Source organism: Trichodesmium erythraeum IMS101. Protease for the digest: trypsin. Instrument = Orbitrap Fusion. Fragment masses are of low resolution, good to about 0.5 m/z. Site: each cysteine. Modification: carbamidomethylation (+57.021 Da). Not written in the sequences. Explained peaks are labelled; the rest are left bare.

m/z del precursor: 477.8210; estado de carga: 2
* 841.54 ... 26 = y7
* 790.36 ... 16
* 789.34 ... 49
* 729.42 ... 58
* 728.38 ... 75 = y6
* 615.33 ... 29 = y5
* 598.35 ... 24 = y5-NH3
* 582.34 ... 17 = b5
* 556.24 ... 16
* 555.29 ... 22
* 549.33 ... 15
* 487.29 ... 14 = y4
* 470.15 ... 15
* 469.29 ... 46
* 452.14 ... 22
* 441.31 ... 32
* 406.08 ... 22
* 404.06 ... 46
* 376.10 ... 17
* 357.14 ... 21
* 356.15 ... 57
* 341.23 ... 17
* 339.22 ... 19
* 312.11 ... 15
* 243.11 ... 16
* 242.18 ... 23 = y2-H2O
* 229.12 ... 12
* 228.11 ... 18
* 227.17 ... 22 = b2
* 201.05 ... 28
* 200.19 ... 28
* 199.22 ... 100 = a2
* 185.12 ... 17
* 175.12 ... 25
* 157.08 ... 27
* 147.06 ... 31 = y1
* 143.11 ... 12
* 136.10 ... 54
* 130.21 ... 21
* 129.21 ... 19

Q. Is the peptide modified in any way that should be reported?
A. No, none to report.

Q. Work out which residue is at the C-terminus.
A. Lysine, K.

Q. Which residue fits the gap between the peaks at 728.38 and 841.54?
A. The peaks are 113.16 apart, matching leucine or isoleucine (L/I) with residue mass 113.08.

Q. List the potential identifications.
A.
1. IIIQNLIK - 0.99

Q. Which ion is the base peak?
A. The ion observed at m/z 199.22 is a2. It represents the first 2 residues (II), charge 1+, minus CO.

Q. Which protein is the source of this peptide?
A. Glycine betaine/L-proline ABC transporter, ATPase subunit (Tery_4109, Q10XA7), residues 15 to 22.

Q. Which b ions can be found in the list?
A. b2 and b5.

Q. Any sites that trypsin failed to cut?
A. None were missed.